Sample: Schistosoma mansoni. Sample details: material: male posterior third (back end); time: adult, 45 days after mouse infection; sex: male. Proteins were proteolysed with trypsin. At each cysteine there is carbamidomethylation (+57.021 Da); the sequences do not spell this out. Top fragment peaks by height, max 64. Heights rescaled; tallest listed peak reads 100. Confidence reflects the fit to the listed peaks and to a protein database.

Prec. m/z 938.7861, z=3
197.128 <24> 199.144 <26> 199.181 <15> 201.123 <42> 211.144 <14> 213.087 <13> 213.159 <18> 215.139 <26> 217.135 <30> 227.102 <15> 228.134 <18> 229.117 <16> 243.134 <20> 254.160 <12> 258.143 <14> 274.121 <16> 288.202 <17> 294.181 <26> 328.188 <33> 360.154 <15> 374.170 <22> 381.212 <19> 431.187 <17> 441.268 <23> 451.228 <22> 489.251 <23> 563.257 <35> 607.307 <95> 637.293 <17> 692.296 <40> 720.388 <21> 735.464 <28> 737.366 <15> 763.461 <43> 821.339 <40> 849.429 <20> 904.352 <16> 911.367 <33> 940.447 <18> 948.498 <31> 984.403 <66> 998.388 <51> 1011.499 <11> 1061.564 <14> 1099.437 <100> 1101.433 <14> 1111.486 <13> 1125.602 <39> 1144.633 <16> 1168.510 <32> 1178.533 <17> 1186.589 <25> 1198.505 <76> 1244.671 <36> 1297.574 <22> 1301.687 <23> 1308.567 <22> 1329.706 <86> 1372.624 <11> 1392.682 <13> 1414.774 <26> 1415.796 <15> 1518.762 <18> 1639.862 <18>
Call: RPWPLIFGTGFGLGM[Oxidation]GISNCNNDFK
Certainty: 90%
Mods: oxidation on M15
Monoisotopic mass: 2813.3418 Da
Intensity explained: 26%
Cleavages seen: 10 of 24
Residues whose order the peaks leave open: R1-P2, W3-I6, F7-G10, F11-G12, L13-M15, N19-C20, N21-D23, F24-K25
Matched peaks: 228.134: internal GLG | 254.160: b2 | 258.143: internal GIS | 294.181: y2 | 637.293: y5 | 735.464: a6 | 763.461: b6 | 911.367: y7 | 998.388: y8 | 1111.486: y9 | 1125.602: b10 | 1168.510: y10 | 1308.567: y12-CH4SO | 1329.706: b12 | 1639.862: b16-CH4SO